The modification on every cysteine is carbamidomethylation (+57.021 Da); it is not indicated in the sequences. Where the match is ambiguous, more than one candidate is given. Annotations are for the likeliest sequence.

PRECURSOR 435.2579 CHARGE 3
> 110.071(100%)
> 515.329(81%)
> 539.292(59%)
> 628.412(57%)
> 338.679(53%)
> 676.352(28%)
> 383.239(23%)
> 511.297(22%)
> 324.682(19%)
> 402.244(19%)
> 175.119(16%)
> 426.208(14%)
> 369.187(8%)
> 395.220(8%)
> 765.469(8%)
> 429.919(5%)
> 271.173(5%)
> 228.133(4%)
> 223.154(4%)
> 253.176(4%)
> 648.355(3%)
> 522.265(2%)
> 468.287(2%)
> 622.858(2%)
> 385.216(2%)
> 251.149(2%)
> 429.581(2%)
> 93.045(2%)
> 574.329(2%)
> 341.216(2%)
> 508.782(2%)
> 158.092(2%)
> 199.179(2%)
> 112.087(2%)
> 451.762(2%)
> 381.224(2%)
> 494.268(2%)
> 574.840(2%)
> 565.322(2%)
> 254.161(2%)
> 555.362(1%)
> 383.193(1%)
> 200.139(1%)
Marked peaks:
immonium H	110.071
y4	515.329
b5	539.292
y5	628.412
b6^2+	338.679
b6	676.352
y6^2+	383.239
a5	511.297
y3	402.244
y1	175.119
b4	426.208
b3	369.187
b7^2+	395.220
y6	765.469
y2-17	271.173
int IN	228.133
int IH-28	223.154
a6	648.355
b5-17	522.265
y8^2+	468.287
y3-17	385.216
int IH	251.149
parent-17^3+	429.581
y10^2+	574.329
int IIN	341.216
b9^2+	508.782
y1-17	158.092
immonium R-17	112.087
b8^2+	451.762
b10^2+	565.322
b2	254.161
int PDGI	383.193
int IN-28	200.139
Putative peptide: RPDGIHIINLR - 0.99
Formula: C57H98N20O15
Calculated mass: 1302.7521 Da
Error: -0.1 ppm
Share of listed intensity explained: 93%

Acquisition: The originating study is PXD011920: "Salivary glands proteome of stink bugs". Conditions of this sample: material: salivary glands (mature females); extract: soluble protein, trypsin digest. Protein digestion was performed with trypsin. Acquired on Q Exactive Plus.